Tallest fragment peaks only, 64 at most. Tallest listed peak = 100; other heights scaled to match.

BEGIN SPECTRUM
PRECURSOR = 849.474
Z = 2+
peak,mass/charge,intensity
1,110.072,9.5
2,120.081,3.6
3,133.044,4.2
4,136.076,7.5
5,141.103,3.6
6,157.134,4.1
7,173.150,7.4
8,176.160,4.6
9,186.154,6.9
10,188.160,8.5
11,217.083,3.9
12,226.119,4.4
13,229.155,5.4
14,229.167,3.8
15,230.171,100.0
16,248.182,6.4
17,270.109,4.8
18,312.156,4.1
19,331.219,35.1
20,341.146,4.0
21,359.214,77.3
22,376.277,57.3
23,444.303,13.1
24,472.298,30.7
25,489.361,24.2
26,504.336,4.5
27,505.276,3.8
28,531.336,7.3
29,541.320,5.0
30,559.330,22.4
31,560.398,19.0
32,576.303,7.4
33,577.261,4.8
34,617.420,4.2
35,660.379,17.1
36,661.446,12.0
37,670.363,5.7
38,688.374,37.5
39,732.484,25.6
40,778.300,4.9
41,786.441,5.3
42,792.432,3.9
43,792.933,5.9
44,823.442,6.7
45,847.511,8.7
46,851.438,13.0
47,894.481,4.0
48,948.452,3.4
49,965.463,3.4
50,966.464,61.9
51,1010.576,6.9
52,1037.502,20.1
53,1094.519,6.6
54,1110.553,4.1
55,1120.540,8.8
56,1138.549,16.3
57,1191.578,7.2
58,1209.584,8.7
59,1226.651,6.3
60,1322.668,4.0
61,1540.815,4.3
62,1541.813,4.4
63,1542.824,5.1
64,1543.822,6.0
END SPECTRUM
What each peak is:
376.28 y1
489.36 y2
560.40 y3
661.45 y4
732.48 y5
847.51 y6
1010.58 y7
1226.65 y9
359.21 b1
472.30 b2
559.33 b3
688.37 b4
851.44 b5
966.46 b6
1037.50 b7
1138.55 b8
1209.58 b9
1322.67 b10
541.32 b3-18
948.45 b6-18
1120.54 b8-18
1191.58 b9-18
331.22 a1
444.30 a2
531.34 a3
660.38 a4
823.44 a5
1110.55 a8
217.08 int SE
136.08 Imm-Y
230.17 cleaved tag
Candidate: [TMT6plex]-ELSEYN[Deamidated]ATAIK[TMT6plex]
ID confidence: 99%
Other possibilities: nothing close
Mods: a TMT 6/10/11-plex tag on the N-terminus, deamidation on N6 and a TMT 6/10/11-plex tag on K11; Molecular formula: C70[13C]8H126N14[15N]2O25; Intensity explained: 80%; Bond coverage: 10 of 10; Protein's organism: Mus musculus; Observed mass: 1696.933 Da; Order not shown by the fragments: none

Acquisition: The sample was obtained from Mus musculus. Sample details: strain: C57BL/6J; material: pancreatic islets.